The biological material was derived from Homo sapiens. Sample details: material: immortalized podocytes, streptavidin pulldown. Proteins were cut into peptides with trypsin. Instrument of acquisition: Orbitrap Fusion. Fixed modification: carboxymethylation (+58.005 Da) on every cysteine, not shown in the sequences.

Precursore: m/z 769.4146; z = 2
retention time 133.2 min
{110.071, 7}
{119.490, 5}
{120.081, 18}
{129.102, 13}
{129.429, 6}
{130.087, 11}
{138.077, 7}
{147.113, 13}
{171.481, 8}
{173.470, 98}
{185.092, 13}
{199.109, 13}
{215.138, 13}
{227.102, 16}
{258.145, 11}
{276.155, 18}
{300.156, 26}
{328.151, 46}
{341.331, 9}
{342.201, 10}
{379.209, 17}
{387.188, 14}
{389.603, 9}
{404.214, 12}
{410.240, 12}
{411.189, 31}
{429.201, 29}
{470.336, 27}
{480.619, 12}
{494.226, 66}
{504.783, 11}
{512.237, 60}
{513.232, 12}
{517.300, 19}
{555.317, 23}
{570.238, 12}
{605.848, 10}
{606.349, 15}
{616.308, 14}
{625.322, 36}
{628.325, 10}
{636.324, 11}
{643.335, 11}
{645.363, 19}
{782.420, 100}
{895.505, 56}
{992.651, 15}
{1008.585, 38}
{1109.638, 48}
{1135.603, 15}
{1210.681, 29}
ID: (fo)-GELTTLIHQLQEK [good, 90%]
PTMs: formylation on the N-terminus
Molecular formula: C67H112N18O23
Calculated monoisotopic mass: 1536.8148 Da
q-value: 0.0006
Organism: Homo sapiens
Observed mass: 1536.815 Da
Residues the ladder does not order: G1-L3
What each peak is: 110.071 imm(H) | 129.102 y(1)-H2O | 130.087 y(1)-NH3 | 147.113 y(1) | 215.138 int LT | 258.145 y(2)-H2O | 276.155 y(2) | 300.156 a(3) | 328.151 b(3) | 379.209 int IHQ | 387.188 y(3)-NH3 | 404.214 y(3) | 411.189 b(4)-H2O | 429.201 b(4) | 512.237 b(5)-H2O | 517.300 y(4) | 555.317 y(9)(2+) | 605.848 y(10)(2+) | 606.349 y(10)(2+) M+1 | 625.322 b(6)-H2O | 628.325 y(5)-NH3 | 643.335 b(6) | 645.363 y(5) | 782.420 y(6) | 895.505 y(7) | 1008.585 y(8) | 1109.638 y(9) | 1210.681 y(10)